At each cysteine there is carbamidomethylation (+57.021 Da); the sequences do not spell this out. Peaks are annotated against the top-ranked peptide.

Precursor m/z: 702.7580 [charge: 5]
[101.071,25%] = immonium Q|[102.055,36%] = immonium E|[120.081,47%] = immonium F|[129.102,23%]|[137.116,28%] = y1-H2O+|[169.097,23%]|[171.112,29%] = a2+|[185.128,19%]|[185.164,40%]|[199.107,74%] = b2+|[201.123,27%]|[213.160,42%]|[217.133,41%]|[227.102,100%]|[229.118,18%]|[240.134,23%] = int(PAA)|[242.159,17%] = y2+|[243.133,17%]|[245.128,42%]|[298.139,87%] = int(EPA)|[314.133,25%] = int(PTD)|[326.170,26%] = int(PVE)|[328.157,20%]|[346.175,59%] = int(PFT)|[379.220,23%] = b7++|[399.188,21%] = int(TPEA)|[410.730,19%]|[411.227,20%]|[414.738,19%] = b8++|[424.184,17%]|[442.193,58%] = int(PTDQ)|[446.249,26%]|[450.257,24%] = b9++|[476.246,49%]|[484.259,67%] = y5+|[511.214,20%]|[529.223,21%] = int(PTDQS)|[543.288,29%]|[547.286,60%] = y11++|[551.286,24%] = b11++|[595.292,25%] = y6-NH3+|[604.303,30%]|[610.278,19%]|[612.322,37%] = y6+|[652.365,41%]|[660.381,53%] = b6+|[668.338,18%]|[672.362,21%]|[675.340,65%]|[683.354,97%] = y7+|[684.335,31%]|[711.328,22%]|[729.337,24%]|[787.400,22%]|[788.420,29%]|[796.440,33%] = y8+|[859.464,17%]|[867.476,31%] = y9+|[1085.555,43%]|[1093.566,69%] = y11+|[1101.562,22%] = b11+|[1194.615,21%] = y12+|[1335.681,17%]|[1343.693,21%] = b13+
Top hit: TPK(+8)PVEPAASDLEPFTPTDQSVTPEAIAQGGQSK(+8) (good, 90%)
PTMs: a heavy SILAC label on K3 and a heavy SILAC label on K34
Monoisotopic mass: 3508.7544 Da
Precursor error: -0.2 ppm
Explained intensity: 55%
Cleavages seen: 15 of 33
Source protein: Mediator of DNA damage checkpoint protein 1 (MDC1, Q14676)
Organism: Homo sapiens
Order not fixed by the main ion series: T1-P2, K3-E6, S10-D11, L12-E13, P14-V22, P24-E25, G30-Q32, S33-K34

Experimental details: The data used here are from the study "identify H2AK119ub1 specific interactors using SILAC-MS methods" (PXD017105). Origin (species): Homo sapiens. Experimental condition: strain: HEK293T; material: nuclear extract pull-down; extract: mononucleosome pull-down, in-gel digest; bait: H2AK119ub1 mononucleosome and unmodified H2A mononucleosome mixed. The digesting enzyme was trypsin. Acquisition details: instrument Q Exactive, fragmentation HCD.